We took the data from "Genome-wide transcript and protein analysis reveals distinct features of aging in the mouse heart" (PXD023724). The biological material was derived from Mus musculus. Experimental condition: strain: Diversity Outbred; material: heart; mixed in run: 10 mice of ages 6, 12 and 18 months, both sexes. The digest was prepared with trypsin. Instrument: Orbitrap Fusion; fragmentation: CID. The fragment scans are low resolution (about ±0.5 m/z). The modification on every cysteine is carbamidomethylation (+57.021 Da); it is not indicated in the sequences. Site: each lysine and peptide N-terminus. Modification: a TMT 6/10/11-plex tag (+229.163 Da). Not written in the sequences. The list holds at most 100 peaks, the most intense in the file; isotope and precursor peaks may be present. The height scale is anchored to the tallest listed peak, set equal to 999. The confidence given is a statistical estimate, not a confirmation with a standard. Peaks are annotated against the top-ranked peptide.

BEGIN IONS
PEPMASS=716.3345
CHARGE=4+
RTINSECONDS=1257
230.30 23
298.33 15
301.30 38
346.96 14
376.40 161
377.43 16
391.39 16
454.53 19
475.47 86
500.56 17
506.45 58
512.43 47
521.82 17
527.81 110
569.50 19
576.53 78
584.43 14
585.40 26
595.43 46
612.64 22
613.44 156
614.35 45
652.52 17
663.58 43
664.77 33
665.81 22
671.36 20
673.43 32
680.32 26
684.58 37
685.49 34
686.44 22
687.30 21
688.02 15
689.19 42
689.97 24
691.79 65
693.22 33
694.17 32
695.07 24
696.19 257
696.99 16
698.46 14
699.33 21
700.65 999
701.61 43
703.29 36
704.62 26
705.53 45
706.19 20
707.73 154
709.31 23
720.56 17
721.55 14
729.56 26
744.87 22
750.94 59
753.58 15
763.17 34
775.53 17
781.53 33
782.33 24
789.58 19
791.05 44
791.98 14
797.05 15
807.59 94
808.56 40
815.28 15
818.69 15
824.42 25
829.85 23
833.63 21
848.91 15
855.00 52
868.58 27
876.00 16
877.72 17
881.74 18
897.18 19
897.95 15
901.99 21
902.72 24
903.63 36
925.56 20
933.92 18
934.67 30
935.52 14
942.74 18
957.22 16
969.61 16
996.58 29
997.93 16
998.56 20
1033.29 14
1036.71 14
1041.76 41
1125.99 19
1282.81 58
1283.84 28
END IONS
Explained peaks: no assignments
Match: not identified